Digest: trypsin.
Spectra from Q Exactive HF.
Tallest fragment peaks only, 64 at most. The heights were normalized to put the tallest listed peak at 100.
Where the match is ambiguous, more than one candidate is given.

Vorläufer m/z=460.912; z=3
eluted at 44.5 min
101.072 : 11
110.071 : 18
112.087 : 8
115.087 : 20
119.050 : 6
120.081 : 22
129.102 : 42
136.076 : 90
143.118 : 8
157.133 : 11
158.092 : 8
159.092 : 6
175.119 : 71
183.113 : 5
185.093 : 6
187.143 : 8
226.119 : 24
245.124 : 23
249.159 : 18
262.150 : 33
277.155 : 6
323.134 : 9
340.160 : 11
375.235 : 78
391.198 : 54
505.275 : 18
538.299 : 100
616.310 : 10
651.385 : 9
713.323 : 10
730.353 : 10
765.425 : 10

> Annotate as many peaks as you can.
175.119  y1
262.150  y2
375.235  y3
538.299  y4
651.385  y5
765.425  y6
391.198  b3
616.310  b5
730.353  b6
158.092  y1-NH3
245.124  y2-NH3
713.323  b6-NH3
226.119  int(PQ)
249.159  int(LY-CO)
277.155  int(LY)
340.160  int(PQN)
101.072  imm. Q
112.087  imm. R-NH3
120.081  imm. F
136.076  imm. Y

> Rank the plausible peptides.
KFDPQNLYISR [0.99]

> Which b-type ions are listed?
b3, b5 and b6.

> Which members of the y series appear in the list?
y1, y2, y3, y4, y5 and y6.